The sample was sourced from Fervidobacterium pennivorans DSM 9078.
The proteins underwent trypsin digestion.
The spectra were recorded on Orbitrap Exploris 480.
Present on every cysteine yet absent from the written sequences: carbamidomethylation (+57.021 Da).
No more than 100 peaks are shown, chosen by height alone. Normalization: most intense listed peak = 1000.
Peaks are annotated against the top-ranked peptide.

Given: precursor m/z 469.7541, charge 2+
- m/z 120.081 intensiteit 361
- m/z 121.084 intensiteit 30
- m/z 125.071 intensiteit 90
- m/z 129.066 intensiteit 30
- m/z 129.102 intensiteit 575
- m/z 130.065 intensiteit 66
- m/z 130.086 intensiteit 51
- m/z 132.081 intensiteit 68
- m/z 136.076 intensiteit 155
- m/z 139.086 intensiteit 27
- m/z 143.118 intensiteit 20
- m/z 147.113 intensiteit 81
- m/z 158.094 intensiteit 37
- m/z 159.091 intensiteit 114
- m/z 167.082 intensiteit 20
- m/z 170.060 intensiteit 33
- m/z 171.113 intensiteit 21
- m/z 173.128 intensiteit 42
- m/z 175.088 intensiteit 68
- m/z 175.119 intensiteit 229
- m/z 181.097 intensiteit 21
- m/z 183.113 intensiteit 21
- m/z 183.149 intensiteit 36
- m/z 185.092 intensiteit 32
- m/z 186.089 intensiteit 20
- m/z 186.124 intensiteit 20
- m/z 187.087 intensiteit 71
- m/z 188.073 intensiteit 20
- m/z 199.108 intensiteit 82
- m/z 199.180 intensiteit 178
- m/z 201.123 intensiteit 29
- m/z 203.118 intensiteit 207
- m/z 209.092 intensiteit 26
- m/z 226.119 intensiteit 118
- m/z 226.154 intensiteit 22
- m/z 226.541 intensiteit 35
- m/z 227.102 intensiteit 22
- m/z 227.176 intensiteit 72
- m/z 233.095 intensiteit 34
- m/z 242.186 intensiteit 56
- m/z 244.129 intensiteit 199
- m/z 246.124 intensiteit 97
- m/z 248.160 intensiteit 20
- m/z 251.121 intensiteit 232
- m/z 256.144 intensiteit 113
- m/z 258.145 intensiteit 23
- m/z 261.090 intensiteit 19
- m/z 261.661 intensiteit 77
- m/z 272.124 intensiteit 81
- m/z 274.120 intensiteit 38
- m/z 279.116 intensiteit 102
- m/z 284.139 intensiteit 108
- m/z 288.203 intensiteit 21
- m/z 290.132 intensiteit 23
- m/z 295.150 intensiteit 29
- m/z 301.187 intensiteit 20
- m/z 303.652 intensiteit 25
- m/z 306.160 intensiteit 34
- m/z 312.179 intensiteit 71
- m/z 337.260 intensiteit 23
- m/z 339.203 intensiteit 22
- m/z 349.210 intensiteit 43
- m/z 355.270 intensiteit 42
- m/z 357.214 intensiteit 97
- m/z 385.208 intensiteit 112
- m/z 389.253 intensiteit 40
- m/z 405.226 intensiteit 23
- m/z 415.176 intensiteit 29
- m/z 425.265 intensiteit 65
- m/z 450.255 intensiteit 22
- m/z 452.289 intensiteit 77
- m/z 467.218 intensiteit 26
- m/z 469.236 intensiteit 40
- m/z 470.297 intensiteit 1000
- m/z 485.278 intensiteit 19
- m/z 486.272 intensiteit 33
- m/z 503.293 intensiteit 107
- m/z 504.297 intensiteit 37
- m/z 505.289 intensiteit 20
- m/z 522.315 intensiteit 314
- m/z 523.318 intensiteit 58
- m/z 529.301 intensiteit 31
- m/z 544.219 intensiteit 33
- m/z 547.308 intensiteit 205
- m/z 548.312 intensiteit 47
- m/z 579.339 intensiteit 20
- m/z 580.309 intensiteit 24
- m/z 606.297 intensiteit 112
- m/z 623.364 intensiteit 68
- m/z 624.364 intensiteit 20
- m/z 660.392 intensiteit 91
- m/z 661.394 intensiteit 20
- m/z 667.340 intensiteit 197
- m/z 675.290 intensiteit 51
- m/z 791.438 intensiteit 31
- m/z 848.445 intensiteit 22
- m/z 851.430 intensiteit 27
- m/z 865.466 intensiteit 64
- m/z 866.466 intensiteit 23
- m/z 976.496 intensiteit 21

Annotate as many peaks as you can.
ion	m/z
y1-H2O+	129.10
immonium F	120.08
a2+	251.12
y5+	547.31
b2+	279.12
y6+	660.39
y1+	147.11
y1-NH3+	130.09
y5+ isotope	548.31
y3+	349.21
y7+	791.44
y5-H2O+	529.30
immonium F isotope	121.08
y4+	450.26
y2+	248.16
y6+ isotope	661.39

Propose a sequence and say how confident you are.
FMIPTTTK
Probability: 0.99

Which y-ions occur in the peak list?
y1, y2, y3, y4, y5, y6 and y7.